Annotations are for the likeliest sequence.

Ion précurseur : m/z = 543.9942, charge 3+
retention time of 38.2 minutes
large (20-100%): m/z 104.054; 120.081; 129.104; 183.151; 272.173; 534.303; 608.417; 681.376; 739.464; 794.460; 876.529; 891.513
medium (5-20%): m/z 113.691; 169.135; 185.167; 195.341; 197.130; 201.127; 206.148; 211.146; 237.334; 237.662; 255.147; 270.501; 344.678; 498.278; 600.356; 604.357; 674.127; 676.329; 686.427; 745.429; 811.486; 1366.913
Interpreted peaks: {"y2+ +PR": 272.173, "y4+ +YV": 534.303, "y5+ +F": 681.376, "y6+ +I": 794.460, "y7+ +P": 891.513, "b6+": 608.417, "b7+ +M": 739.464, "y2-NH3+": 255.147, "b4-NH3++": 211.146, "int. PV-CO": 169.135, "int. PV": 197.130, "int. PVLGM": 498.278, "immonium M": 104.054, "immonium F": 120.081}
Possible sequences:
#1 KLPVLGMPIFYVPR | good, 90%
Modified residues: none
Molecular formula: C80H128N18O16S
Monoisotopic mass: 1628.9476 Da
Precursor mass error: +8.0 ppm
Backbone bonds with an ion: 6 of 13
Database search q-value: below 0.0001
Source protein: FemABX peptidyl transferase family profile (DEACI_0382, A0A8S0Y1P3)
Taxon: Acididesulfobacillus acetoxydans

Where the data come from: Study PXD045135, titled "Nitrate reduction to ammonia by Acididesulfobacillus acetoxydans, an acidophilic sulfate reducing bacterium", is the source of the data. Source species: Acididesulfobacillus acetoxydans. Recorded for this sample: strain: DSM 29876; material: cells; medium: anoxic basal medium with glycerol and yeast extract; time: mid-exponential phase; treatment: sulfate as electron acceptor (20 mM sulfate). The enzyme used for digestion was trypsin. For these measurements the instrument was Orbitrap Exploris 480 and fragmentation was done by HCD.